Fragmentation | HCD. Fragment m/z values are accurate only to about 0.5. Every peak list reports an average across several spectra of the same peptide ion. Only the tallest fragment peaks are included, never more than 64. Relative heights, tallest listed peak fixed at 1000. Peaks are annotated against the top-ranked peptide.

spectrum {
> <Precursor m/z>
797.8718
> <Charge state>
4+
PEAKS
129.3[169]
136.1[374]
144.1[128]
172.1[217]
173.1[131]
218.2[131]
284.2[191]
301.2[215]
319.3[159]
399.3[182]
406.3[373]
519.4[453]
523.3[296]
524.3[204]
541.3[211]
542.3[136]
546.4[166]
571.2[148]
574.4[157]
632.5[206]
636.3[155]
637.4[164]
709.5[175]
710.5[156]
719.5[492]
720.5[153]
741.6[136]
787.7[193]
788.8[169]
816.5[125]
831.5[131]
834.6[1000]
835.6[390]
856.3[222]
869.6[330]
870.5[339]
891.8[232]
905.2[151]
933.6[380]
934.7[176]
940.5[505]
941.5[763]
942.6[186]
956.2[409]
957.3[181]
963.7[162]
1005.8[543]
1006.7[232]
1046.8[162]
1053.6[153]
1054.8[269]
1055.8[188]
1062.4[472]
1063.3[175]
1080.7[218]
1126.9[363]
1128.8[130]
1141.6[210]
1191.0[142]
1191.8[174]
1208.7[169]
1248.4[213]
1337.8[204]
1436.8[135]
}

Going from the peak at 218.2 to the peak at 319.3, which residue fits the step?
Spacing 101.1 -> threonine (T), residue mass 101.0.

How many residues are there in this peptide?
The peptide is 29 residues long.

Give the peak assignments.
  218.2 y2 +AK
  319.3 y3 +T
  406.3 y4 +S
  519.4 y5 +L
  632.5 y6 +L
  719.5 y7 +S
  834.6 y8 +D
  933.6 y9 +V
  1080.7 y10 +F
  1208.7 y12 +GA
  1337.8 y13 +E
  1436.8 y14 +V
  787.7 y15²⁺ +H
  856.3 y16²⁺ +H
  571.2 y16³⁺
  891.8 y17²⁺ +A
  956.2 y18²⁺ +E
  1005.8 y19²⁺ +V
  1062.4 y20²⁺ +L
  1126.9 y21²⁺ +E
  1248.4 y23²⁺ +NE
  963.7 y26³⁺ +DDY
  172.1 b2 +NG
  301.2 b3 +E
  1128.8 b20²⁺
  816.5 y8-H2O
  284.2 b3-NH3
  399.3 b4-NH3
  144.1 a2
  136.1 imm(Y)
  720.5 y7 isotope
  835.6 y8 isotope
  934.7 y9 isotope

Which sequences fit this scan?
NGEDDYNEELVEAHHVEGAFVDSLLSTAK
Posterior probability: 99%

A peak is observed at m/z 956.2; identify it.
m/z 956.2 represents y18²⁺, namely the last 18 residues (EAHHVEGAFVDSLLSTAK), charge 2+.

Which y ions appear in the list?
y2, y3, y4, y5, y6, y7, y8, y9, y10, y12, y13, y14, y15, y16, y17, y18, y19, y20, y21, y23 and y26.